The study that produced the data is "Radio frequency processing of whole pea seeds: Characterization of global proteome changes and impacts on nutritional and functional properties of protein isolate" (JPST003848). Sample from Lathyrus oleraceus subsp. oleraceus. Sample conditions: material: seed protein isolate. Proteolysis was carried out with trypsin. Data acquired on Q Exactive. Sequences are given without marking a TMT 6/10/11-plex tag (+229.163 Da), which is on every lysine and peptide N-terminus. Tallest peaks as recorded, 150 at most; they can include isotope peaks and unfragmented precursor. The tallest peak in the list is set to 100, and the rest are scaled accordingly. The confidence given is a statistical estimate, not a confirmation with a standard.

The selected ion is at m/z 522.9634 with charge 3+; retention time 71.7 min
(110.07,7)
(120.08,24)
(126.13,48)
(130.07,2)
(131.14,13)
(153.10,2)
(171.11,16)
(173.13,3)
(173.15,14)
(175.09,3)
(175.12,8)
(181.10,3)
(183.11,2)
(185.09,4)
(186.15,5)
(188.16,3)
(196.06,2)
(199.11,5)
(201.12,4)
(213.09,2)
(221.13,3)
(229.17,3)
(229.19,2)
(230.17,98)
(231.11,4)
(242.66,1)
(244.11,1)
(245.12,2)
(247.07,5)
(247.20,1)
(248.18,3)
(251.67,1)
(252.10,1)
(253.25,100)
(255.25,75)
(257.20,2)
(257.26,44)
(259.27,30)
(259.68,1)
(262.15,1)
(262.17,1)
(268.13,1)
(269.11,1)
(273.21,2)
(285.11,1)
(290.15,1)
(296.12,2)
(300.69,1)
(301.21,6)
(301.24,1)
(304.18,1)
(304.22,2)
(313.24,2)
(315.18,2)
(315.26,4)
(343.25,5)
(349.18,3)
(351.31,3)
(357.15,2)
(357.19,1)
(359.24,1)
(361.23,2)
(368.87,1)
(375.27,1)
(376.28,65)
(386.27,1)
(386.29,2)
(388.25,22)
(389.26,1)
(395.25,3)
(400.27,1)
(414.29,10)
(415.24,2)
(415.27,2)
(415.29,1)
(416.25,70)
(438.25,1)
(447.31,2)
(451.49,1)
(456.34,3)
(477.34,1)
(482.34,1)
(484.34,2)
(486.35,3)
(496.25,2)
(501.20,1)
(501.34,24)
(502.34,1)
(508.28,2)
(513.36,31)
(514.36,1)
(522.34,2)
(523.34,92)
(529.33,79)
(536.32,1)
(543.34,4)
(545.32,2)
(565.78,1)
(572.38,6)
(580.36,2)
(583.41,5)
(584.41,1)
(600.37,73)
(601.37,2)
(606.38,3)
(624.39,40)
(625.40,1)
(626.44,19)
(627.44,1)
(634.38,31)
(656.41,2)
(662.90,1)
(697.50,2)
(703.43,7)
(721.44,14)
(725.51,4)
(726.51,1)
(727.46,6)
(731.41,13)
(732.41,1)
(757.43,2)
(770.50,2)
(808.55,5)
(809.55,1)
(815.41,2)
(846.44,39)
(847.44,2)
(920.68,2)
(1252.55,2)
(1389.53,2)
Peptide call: WLAMDPTFK (0.99)
Elemental formula: C69[13C]8H117N13[15N]2O17S
Monoisotopic mass: 1565.8682 Da
Share of listed intensity explained: 52%
Bond coverage: 8 of 8
Taxon: Pisum sativum
Neutral mass: 1565.868 Da
Peak labels: y1+ +K 376.28 | y2++ +F 262.17 | y3+ +T 624.39 | y4+ +P 721.44 | y4++ 361.23 | b1+ +W 416.25 | b2+ +L 529.33 | b3+ +A 600.37 | b4+ +M 731.41 | b5+ +D 846.44 | y1-NH3+ 359.24 | y3-H2O+ 606.38 | y4-H2O+ 703.43 | a1+ 388.25 | a2+ 501.34 | a3+ 572.38 | int PT-CO 171.11 | int PT-H2O 181.10 | int DP-CO 185.09 | int PT 199.11 | int DP 213.09 | int MD 247.07 | imm(F) 120.08 | cleaved tag 230.17 | tag reporter 126.13 | tag reporter 131.14 | a1+ M+1 389.26 | a2+ M+1 502.34 | b3+ M+1 601.37 | y3+ M+1 625.40 | b4+ M+1 732.41 | b5+ M+1 847.44